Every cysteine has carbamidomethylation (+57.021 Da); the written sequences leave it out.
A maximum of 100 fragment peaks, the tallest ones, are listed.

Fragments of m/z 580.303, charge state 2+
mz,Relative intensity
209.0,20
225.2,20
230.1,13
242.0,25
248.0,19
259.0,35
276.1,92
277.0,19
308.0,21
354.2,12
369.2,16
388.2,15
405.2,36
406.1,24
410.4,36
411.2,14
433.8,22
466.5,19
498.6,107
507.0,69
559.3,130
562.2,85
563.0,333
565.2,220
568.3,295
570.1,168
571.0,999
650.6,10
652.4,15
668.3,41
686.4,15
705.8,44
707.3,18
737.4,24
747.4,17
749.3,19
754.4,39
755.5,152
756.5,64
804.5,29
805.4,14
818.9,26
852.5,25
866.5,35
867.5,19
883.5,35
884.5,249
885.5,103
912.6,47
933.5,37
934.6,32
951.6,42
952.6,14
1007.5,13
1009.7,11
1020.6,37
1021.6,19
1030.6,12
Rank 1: FQESEER(+6)PK(+4)
How sure: very strong, 99%
Modified residues: a heavy SILAC label on R7 and a SILAC label on K9 | Bonds covered: 6 of 8 | Source protein: Heat shock 70 kDa protein 4 (HSPA4, P34932) | Location: 689-697 | Protein's organism: Homo sapiens | Observed mass: 1158.591 Da | Stretches of unproven order: P8-K9
Identified fragments:
y3: 410.4
y5: 668.3
y6: 755.5
y7: 884.5
y8^2: 507.0
b2: 276.1
b3: 405.2
b7: 912.6
y6-H2O: 737.4
y7-H2O: 866.5
b2-NH3: 259.0
precursor-H2O^2: 571.0
y6 M+1: 756.5
y7 M+1: 885.5

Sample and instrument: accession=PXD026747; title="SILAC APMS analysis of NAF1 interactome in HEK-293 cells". The biological source of the sample is Homo sapiens. Sample conditions: strain: Flp-In T-REx 293; material: cells; time: 3 h induction. The sample was digested using trypsin. Spectrometer: LTQ Orbitrap Elite. Low-resolution MS/MS; allow 0.5 m/z on fragment masses.